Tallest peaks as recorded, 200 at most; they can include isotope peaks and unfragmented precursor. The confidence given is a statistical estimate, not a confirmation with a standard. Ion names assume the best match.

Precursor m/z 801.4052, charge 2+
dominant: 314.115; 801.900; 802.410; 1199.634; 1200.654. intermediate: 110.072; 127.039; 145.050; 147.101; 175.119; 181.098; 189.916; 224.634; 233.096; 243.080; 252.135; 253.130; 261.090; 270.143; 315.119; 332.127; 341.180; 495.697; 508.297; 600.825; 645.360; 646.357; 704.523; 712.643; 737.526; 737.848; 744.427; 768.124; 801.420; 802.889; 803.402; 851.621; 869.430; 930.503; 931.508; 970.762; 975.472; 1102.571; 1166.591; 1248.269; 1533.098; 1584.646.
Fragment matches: b3-H2O (314.115); y10 (1199.634); b3 (332.127); y5 (645.360); internal-APT-H2O (252.135); y2 (253.130); y6 (744.427); y7 isotope (931.508); b2 (261.090); y7 (930.503); internal-APT (270.143); a2 (233.096); internal-AAPT (341.180); imm H (110.072); y9 (1102.571); b3-H2O isotope (315.119); y4 (508.297); b2-H2O (243.080)
Peptide matches:
#1 EMAAPTAWVHVRPH - 99%
Precursor error: +1.6 ppm
Explained intensity: 40%
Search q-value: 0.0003
Protein: Flagellar radial spoke protein 4 (RSP4, Q01656)
Location: 312-325
Observed mass: 1600.796 Da
Order not fixed by the main ion series: E1-M2, T6-A7, V11-R12, P13-H14

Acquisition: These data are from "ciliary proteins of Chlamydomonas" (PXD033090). Organism of origin: Chlamydomonas reinhardtii. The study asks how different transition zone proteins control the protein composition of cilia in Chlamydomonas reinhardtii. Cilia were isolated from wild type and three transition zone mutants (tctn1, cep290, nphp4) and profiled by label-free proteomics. Cilia isolated by pH shock deciliation and sucrose gradient; RIPA lysis, acetone precipitation, reduction/alkylation, trypsin digestion in SDC; nano-LC C18 (EASY-nLC1200) on Q Exactive HF-X, DDA top 20 HCD; label-free quantification. Conditions of this sample: strain: 21gr (CC-1690, mt+); genotype: wild type; material: cilia. The proteins underwent trypsin digestion. Dissociation method: HCD.